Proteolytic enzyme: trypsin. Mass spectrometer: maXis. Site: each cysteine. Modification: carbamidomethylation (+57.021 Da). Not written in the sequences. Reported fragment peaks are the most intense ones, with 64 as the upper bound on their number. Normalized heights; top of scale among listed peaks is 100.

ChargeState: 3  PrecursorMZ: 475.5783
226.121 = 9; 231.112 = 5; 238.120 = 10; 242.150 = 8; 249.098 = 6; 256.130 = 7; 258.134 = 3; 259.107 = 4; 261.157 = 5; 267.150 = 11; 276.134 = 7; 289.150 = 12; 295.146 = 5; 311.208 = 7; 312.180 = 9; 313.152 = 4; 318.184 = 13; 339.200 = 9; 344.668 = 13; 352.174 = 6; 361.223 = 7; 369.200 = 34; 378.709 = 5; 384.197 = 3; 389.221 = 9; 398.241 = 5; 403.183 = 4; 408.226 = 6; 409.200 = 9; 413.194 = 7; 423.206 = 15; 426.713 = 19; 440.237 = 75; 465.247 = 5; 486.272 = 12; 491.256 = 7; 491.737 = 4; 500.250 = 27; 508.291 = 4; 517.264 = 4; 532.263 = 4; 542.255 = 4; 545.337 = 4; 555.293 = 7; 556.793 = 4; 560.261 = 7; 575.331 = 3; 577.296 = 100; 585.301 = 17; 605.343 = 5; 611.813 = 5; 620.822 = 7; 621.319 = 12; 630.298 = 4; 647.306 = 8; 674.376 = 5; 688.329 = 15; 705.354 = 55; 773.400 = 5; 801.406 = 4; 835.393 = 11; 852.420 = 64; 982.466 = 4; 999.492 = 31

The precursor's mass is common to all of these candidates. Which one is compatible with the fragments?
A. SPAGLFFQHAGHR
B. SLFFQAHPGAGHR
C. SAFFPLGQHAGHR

A: SPAGLFFQHAGHR. Compare the matched b and y ions: 15 for A, 3 for B and 6 for C.

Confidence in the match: 0.99
Peak labels:
| m/z | ion |
|---|---|
| 238.120 | b3-H2O |
| 242.150 | AGL internal |
| 256.130 | b3 |
| 267.150 | FF-CO internal |
| 276.134 | FQ internal |
| 289.150 | y5 2+ |
| 295.146 | FF internal |
| 312.180 | y2 |
| 313.152 | b4 |
| 318.184 | GLF internal |
| 339.200 | PAGL internal |
| 344.668 | y6-NH3 2+ |
| 352.174 | y3-NH3 |
| 369.200 | y3 |
| 389.221 | AGLF internal |
| 403.183 | HAGH internal |
| 408.226 | b5-H2O |
| 413.194 | FQH internal |
| 423.206 | y4-NH3 |
| 426.713 | y7 2+ |
| 440.237 | y4 |
| 465.247 | GLFF internal |
| 486.272 | PAGLF internal |
| 491.737 | y8-NH3 2+ |
| 500.250 | y8 2+ |
| 555.293 | b6-H2O |
| 556.793 | y9 2+ |
| 560.261 | FFQH internal |
| 577.296 | y5 |
| 585.301 | y10 2+ |
| 620.822 | y11 2+ |
| 688.329 | y6-NH3 |
| 705.354 | y6 |
| 835.393 | y7-NH3 |
| 852.420 | y7 |
| 982.466 | y8-NH3 |
| 999.492 | y8 |